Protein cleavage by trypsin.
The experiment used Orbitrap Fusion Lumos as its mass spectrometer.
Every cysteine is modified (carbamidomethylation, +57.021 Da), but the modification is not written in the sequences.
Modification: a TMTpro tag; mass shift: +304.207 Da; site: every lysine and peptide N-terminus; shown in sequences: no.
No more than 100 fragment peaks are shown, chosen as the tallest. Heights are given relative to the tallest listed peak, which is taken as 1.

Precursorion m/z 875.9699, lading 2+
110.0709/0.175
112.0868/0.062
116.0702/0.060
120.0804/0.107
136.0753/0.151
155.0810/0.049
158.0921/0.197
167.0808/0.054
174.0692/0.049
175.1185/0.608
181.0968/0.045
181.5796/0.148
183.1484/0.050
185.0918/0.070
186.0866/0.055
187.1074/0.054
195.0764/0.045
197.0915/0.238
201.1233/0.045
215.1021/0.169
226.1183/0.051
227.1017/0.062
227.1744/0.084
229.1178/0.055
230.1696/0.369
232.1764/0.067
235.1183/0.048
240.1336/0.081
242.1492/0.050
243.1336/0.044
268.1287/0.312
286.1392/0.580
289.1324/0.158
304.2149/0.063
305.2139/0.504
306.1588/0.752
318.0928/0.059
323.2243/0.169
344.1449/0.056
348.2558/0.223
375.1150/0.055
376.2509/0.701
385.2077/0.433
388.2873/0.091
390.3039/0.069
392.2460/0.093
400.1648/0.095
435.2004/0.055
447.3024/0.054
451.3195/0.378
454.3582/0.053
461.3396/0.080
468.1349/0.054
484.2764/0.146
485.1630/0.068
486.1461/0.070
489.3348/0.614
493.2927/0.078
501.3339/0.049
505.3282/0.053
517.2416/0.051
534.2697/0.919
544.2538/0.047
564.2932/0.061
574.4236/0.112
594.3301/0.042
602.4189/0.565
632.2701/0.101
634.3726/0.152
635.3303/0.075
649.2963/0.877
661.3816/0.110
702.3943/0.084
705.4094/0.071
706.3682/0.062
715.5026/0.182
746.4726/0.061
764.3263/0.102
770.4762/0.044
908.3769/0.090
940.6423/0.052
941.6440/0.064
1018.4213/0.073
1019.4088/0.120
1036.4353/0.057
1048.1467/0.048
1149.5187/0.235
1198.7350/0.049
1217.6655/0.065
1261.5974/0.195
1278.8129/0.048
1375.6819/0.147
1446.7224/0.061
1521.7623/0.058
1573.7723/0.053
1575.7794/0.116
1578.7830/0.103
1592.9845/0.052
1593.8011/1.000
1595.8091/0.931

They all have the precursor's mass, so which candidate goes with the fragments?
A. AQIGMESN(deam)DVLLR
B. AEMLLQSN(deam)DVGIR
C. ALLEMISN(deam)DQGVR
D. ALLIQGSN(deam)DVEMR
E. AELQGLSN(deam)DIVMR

The peptide is ALLIQGSN(deam)DVEMR (D). Ion matches (b and y): 3 for A, 3 for B, 6 for C, 15 for D and 4 for E.

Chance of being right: 0.99
What each peak is:
immonium R-17: 112.0868
y1-17: 158.0921
y1: 175.1185
QG internal: 186.0866
DV-28 internal: 187.1074
VE-28 internal: 201.1233
DV internal: 215.1021
LL internal: 227.1744
VE internal: 229.1178
IQ internal: 242.1492
y2-17: 289.1324
tag ion: 305.2139
y2: 306.1588
SN(deam)D internal: 318.0928
DVE internal: 344.1449
a1: 348.2558
GSN(deam)D internal: 375.1150
b1: 376.2509
y3: 435.2004
a2: 461.3396
b2: 489.3348
y4-17: 517.2416
y4: 534.2697
a3: 574.4236
b3: 602.4189
y5-17: 632.2701
y5: 649.2963
b4: 715.5026
y6: 764.3263
y8: 908.3769
y9-18: 1018.4213
y9-17: 1019.4088
y9: 1036.4353
y10: 1149.5187
b9: 1217.6655
y12: 1375.6819